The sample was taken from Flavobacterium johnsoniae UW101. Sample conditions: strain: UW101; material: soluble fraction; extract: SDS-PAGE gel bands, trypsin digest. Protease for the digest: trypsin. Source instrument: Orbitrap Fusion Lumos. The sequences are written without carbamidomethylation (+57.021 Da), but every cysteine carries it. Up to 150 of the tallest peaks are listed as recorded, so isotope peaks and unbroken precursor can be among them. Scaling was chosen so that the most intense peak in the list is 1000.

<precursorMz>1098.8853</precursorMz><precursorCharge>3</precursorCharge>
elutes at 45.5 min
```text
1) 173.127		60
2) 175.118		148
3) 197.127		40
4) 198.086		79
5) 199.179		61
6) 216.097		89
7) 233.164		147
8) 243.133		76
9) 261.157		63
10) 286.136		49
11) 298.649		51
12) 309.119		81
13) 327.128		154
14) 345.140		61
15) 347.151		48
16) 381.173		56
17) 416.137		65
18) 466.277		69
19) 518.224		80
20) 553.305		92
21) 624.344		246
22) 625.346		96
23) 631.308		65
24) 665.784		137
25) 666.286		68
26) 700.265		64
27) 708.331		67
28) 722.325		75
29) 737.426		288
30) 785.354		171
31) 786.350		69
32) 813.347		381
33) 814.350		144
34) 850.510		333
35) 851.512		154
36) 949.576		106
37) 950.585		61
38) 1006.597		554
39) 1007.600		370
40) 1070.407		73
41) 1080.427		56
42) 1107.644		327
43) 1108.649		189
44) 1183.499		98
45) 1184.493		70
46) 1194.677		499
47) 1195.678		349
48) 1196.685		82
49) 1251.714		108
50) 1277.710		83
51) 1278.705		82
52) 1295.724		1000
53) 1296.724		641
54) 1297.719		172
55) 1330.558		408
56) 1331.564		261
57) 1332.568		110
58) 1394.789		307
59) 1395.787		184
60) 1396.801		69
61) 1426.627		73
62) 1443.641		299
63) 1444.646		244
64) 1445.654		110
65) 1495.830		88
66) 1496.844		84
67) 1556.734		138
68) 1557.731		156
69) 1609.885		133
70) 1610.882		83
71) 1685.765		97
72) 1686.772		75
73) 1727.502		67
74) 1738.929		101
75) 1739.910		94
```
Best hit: LFDDNAHPSGFELIENTVTSTGVILASYKR
Conf.: very strong
Other candidates: nothing close
Chemical formula: C147H228N38O48 | Precursor error: -6.9 ppm | Backbone bonds with an ion: 19 of 29 | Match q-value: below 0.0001 | From protein: Bifunctional deaminase-reductase domain protein (Fjoh_1818, A5FIX5) | Precursor neutral mass: 3293.634 Da | Residues whose order the peaks leave open: L1-F2, D3-H7, P8-E12, Y28-K29
Labelled peaks: 175.12: y_1, 198.09: int(NT-H2O), 216.10: int(NT), 233.16: a_2, 243.13: int(EL), 261.16: b_2, 327.13: int(ENT-H2O), 345.14: int(ENT), 347.15: int(TSTG), 416.14: int(DDNA), 466.28: y_3, 518.22: int(PSGFE), 553.31: y_4, 624.34: y_5, 625.35: y_5 iso1, 631.31: int(PSGFEL), 665.78: b_12^2, 666.29: b_12^2 iso1, 722.33: b_13^2, 737.43: y_6, 785.35: a_7, 813.35: b_7, 814.35: b_7 iso1, 850.51: y_7, 851.51: y_7 iso1, 949.58: y_8, 950.59: y_8 iso1, 1006.60: y_9, 1007.60: y_9 iso1, 1107.64: y_10, 1108.65: y_10 iso1, 1183.50: b_11-H2O, 1184.49: b_11-H2O iso1, 1194.68: y_11, 1195.68: y_11 iso1, 1196.69: y_11 iso2, 1277.71: y_12-H2O, 1278.71: y_12-H2O iso1, 1295.72: y_12, 1296.72: y_12 iso1, 1297.72: y_12 iso2, 1330.56: b_12, 1331.56: b_12 iso1, 1332.57: b_12 iso2, 1394.79: y_13, 1395.79: y_13 iso1, 1396.80: y_13 iso2, 1426.63: b_13-NH3, 1443.64: b_13, 1444.65: b_13 iso1, 1445.65: b_13 iso2, 1495.83: y_14, 1496.84: y_14 iso1, 1556.73: b_14, 1557.73: b_14 iso1, 1609.89: y_15, 1610.88: y_15 iso1, 1685.77: b_15, 1686.77: b_15 iso1, 1738.93: y_16